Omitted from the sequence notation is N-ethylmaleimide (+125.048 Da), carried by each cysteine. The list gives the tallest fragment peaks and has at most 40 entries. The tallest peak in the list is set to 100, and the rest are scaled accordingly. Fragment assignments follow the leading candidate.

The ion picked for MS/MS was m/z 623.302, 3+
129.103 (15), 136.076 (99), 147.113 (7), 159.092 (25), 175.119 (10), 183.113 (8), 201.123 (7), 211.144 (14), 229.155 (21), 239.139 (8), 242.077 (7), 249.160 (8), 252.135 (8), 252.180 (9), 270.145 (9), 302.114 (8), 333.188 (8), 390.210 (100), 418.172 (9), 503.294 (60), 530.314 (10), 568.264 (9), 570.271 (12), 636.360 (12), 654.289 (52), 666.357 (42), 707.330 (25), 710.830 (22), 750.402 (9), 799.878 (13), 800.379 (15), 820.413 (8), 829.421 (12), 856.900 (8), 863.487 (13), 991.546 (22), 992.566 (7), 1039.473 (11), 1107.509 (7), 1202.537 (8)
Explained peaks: 136.076 imm(Y), 175.119 y1, 252.135 b2-H2O, 270.145 b2, 333.188 y3, 390.210 y4, 503.294 y5, 666.357 y6, 799.878 y13^2+, 800.379 y13^2+ M+1, 829.421 y7, 856.900 y14^2+, 1039.473 b8, 1107.509 y9, 1202.537 b9
Best hit: (ac)-LNSFEKDYYYIGASR
How sure: 80%
Close rivals: none close
Precursor neutral mass: 1866.884 Da

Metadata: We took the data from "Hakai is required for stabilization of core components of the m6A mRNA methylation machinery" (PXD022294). Source species: Drosophila melanogaster. Sample conditions: strain: S2R+; material: cells; silac mix: Hakai knockdown (heavy) vs lacZ control knockdown (light), forward. The protease here was trypsin. The instrument in this experiment was Q Exactive Plus; ions were fragmented by HCD.